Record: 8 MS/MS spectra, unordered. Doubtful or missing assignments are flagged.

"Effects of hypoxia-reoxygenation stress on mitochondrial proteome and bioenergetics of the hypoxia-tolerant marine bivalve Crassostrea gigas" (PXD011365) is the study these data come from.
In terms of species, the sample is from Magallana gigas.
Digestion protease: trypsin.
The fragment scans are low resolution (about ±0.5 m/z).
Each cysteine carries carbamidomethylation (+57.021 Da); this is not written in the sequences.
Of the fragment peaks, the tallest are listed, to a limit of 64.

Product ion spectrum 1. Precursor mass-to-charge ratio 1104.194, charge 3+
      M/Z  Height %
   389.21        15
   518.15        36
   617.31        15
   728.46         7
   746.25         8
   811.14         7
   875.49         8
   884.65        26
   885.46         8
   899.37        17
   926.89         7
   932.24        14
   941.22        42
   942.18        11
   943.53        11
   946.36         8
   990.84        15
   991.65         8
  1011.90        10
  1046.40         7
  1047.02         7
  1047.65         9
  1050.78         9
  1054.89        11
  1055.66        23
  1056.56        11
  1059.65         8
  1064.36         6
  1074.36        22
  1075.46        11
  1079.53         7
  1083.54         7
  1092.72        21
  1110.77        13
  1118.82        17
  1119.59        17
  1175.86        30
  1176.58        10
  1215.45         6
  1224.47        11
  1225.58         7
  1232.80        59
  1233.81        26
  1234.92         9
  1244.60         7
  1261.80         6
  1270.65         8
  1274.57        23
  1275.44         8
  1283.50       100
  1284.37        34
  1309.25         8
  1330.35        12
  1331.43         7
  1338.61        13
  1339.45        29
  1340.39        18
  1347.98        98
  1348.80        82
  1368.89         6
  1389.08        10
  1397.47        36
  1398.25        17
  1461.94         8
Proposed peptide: no confident match

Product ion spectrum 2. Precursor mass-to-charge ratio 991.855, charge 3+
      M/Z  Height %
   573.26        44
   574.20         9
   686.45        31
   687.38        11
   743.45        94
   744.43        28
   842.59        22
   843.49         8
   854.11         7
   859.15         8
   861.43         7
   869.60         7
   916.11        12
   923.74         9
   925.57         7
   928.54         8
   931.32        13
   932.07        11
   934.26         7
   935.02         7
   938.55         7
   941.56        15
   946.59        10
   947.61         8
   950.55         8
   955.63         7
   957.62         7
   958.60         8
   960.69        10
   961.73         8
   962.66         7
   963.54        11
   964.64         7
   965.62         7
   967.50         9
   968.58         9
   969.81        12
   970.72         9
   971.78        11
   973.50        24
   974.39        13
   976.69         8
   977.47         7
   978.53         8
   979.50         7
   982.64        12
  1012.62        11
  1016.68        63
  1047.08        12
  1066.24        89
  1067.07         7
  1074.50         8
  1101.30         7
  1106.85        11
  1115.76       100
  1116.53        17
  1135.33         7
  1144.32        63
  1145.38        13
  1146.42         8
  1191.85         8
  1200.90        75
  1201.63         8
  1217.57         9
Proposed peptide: unassigned

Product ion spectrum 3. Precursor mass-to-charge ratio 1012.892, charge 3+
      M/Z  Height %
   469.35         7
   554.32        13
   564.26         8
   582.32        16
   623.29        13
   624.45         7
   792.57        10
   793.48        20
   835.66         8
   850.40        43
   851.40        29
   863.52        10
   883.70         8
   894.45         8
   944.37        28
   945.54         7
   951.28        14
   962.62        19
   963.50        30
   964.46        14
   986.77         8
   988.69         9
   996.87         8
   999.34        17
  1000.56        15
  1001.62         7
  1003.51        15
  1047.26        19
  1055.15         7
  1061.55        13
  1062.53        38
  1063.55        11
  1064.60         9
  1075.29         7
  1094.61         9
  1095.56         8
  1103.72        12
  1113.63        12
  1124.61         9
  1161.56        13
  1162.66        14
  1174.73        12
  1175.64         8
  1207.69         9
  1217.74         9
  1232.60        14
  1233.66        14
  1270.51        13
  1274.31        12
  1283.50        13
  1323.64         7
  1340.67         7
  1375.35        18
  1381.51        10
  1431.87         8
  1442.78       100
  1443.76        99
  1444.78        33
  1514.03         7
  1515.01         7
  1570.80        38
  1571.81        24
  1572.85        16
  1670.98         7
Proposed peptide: unidentified

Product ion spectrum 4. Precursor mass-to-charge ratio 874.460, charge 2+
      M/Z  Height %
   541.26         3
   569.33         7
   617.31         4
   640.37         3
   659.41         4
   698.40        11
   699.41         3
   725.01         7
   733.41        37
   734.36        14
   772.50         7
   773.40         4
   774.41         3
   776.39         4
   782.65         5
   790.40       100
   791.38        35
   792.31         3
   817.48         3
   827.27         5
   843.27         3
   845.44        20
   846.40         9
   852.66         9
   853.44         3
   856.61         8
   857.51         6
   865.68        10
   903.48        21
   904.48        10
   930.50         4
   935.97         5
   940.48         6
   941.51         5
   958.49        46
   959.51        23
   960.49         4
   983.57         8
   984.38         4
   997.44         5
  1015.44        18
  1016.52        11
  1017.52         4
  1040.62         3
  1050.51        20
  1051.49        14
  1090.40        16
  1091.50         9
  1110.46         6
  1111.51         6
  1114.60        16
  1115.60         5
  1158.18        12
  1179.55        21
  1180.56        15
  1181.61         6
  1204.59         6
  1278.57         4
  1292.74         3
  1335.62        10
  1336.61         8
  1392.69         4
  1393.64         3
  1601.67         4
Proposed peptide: not identified

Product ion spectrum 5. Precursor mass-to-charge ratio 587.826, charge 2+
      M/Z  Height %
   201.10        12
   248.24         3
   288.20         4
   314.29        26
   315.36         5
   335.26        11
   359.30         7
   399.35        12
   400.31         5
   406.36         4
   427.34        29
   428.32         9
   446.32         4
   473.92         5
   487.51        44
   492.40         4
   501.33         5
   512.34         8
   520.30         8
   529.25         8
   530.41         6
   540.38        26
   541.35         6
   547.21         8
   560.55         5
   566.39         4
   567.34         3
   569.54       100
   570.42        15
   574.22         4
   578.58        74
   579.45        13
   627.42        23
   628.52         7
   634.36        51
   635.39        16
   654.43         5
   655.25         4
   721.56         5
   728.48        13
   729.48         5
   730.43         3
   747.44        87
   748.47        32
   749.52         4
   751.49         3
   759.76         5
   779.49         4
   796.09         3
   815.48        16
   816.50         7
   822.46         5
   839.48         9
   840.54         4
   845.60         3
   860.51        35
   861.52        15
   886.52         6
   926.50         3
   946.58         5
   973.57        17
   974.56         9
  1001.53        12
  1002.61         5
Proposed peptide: no confident match

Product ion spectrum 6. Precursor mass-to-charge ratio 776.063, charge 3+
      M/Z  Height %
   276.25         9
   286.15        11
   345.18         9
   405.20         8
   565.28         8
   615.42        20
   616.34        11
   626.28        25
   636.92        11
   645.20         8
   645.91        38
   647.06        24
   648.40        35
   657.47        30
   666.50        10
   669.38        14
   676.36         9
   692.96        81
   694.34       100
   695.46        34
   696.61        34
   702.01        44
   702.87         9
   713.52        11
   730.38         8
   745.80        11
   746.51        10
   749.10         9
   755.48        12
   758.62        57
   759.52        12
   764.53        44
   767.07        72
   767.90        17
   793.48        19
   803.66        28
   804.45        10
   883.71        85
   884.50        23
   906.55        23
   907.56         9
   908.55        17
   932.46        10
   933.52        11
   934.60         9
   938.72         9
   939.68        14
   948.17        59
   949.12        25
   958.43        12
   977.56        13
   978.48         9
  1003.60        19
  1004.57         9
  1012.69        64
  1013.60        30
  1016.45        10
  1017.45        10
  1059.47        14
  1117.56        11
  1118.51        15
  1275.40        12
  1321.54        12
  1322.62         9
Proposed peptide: unassigned

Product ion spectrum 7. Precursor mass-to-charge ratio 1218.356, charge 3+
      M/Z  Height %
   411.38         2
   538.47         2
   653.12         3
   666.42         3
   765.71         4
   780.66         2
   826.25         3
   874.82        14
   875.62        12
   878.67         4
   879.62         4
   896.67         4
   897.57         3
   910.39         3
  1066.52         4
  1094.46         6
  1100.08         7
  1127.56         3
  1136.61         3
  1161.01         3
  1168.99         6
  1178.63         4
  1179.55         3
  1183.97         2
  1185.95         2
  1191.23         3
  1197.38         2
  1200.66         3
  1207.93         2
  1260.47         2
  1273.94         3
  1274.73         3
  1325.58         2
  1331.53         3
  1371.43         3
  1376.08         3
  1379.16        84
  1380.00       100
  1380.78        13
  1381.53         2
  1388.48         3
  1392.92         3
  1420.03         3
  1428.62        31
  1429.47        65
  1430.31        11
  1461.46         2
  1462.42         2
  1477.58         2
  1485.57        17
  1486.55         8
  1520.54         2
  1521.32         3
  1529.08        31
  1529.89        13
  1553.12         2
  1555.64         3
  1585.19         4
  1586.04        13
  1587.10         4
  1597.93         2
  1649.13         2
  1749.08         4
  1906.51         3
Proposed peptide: unidentified

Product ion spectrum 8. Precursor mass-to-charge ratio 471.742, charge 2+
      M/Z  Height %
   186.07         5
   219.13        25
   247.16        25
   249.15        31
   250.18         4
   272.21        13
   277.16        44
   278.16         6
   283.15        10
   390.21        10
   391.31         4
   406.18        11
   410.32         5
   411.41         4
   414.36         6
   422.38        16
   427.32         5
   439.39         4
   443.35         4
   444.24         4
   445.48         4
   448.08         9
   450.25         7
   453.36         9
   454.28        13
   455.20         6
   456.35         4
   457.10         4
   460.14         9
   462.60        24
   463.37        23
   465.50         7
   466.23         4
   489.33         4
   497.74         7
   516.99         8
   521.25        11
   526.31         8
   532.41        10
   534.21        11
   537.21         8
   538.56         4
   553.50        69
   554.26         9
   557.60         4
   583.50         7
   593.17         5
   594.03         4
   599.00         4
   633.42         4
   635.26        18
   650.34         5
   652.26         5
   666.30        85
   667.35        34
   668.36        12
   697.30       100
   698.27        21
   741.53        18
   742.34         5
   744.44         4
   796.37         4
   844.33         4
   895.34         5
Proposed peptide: FELFVCK, toss-up, 45%
Interpreted peaks: 406.18 y3 +VCK, 553.50 y4 +F, 666.30 y5 +L, 277.16 b2 +FE, 390.21 b3 +L, 537.21 b4 +F, 796.37 b6 +VC, 249.15 a2, 462.60 p-H2O(2+), 391.31 b3 iso1, 667.35 y5 iso1